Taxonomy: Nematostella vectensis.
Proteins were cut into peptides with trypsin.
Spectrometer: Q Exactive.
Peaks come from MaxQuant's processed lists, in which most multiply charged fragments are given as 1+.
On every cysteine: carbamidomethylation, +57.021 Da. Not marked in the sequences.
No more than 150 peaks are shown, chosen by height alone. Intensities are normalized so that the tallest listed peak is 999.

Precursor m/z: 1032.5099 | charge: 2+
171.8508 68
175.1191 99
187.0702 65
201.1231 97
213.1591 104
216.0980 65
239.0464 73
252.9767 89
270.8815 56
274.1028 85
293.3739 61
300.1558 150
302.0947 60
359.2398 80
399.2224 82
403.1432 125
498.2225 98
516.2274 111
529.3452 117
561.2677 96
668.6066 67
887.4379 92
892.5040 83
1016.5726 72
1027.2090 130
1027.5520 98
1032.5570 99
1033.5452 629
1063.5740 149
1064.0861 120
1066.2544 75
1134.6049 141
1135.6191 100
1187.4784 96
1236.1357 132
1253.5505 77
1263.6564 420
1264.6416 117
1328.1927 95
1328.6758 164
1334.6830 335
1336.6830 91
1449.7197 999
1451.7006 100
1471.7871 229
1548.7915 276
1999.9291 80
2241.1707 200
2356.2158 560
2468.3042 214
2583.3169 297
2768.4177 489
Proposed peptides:
- TDGELVDAEELDTFGLLAR (confidence 0.99)
Intensity explained: 37%; Backbone bonds with an ion: 10 of 18; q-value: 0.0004; Observed mass: 2063.005 Da; Order taken from the database: T1-G3, E10-F14, G15-L16, L17-A18
Fragment matches: 175.12: y1 | 274.10: b3 | 300.16: internal GEL | 359.24: y3 | 399.22: internal GELV | 403.14: b4 | 498.22: b5-H2O | 516.23: b5 | 529.35: y5 | 887.44: y16-NH3++ | 1134.60: y10 | 1263.66: y11 | 1334.68: y12 | 1449.72: y13 | 1548.79: y14